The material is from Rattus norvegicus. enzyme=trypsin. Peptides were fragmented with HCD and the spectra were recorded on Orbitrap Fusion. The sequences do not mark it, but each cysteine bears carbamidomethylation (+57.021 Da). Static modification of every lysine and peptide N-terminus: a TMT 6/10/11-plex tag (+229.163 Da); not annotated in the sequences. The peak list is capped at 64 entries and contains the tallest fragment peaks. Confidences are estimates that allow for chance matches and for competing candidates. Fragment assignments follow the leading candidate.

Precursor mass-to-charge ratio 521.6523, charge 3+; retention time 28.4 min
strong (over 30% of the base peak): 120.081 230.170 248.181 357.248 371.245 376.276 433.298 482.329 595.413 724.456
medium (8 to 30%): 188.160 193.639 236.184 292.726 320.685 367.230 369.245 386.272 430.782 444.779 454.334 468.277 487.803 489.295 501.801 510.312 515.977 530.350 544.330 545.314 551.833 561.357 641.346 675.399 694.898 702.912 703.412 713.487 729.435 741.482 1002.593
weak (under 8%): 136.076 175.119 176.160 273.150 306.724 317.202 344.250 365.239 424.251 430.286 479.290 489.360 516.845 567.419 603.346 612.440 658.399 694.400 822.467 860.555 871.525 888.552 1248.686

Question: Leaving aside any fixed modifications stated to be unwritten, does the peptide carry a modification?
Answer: None to report.

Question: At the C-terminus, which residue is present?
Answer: Lysine [K].

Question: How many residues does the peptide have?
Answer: Length: 9 residues.

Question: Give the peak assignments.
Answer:
immonium F: 120.081
b1^2+: 193.639
tag ion: 230.170
b3^2+: 306.724
b4^2+: 371.245
y1: 376.276
b1: 386.272
y2: 433.298
b5^2+: 444.779
b2-NH3: 482.329
b6^2+: 501.801
prec-NH3^3+: 515.977
y3-NH3: 544.330
y3: 561.357
b3-NH3: 595.413
b3: 612.440
y4: 675.399
a4: 713.487
b4-NH3: 724.456
b4: 741.482
y5: 822.467
a5: 860.555
b5-NH3: 871.525
b5: 888.552
b6: 1002.593

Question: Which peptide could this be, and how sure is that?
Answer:
1. RLLEFNQGK, confident

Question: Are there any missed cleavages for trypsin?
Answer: n = 1; after R1.